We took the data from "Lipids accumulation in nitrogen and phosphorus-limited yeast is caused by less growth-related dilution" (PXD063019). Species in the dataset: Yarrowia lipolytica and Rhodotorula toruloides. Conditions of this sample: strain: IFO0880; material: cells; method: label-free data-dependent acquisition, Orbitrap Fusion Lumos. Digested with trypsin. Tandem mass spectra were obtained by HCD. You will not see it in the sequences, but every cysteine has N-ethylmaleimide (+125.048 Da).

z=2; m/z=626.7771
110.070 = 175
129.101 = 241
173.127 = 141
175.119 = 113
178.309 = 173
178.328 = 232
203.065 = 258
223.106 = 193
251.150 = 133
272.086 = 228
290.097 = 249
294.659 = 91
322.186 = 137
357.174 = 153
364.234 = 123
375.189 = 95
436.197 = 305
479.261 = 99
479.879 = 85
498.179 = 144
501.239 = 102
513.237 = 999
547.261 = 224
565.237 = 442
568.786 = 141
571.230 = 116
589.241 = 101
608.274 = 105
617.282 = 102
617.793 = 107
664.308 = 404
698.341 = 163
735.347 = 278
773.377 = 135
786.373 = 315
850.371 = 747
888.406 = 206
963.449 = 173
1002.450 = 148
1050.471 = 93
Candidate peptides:
#1 SDSIDAVEGGM[+15.9949]R, 0.99
PTMs: oxidation on M11
Chemical formula: C48H81N15O22S
Monoisotopic mass: 1251.5401 Da
Cleavages seen: 8 of 11
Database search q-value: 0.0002
Measured neutral mass: 1251.540 Da
Residues the ladder does not order: S1-D2, G9-M11
Peak annotations: 850.37: y8, 565.24: y5, 664.31: y6, 786.37: y8-CH4SO, 436.20: y4, 735.35: y7, 203.07: b2, 290.10: b3, 272.09: b3-H2O, 963.45: y9, 357.17: internal AVEG, 571.23: b6-H2O, 175.12: y1, 501.24: y5-CH4SO, 589.24: b6, 1050.47: y10